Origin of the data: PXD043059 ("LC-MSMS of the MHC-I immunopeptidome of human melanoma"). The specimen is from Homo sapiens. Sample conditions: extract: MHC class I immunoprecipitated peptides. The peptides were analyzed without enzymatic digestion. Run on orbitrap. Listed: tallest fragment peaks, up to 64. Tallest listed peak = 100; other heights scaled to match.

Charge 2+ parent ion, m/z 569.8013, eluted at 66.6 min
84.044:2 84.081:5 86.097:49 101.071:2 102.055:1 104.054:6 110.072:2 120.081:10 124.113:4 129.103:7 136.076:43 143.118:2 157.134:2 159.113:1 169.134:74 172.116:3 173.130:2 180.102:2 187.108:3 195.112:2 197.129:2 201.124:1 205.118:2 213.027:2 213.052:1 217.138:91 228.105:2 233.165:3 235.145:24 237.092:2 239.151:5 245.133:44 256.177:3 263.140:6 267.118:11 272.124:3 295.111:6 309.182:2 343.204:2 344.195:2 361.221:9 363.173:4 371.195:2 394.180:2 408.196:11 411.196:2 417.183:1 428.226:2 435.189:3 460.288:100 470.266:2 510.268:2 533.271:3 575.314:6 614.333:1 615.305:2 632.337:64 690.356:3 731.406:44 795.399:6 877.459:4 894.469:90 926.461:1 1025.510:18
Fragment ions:
- y2 +SV, 205.12
- y3 +R, 361.22
- y4 +V, 460.29
- y5 +D, 575.31
- y6 +G, 632.34
- y7 +V, 731.41
- y8 +Y, 894.47
- y9 +M, 1025.51
- b2 +IM, 245.13
- b3 +Y, 408.20
- y2-H2O, 187.11
- y3-NH3, 344.20
- y6-NH3, 615.31
- a2, 217.14
- internal YV-CO, 235.15
- internal VR, 256.18
- internal YV, 263.14
- internal MY-CO, 267.12
- internal VGD, 272.12
- internal MY, 295.11
- internal VGDV, 371.20
- internal MYV, 394.18
- internal GDVR, 428.23
- internal YVGD, 435.19
- imm L/I, 86.10
- imm M, 104.05
- imm Y, 136.08
Best candidate: IMYVGDVRSV 99%
Modifications: none
Molecular formula: C50H83N13O15S
Backbone bonds with an ion: 8 of 9
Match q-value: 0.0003
Organism: Homo sapiens
Neutral mass: 1137.588 Da
Residues the ladder does not order: S9-V10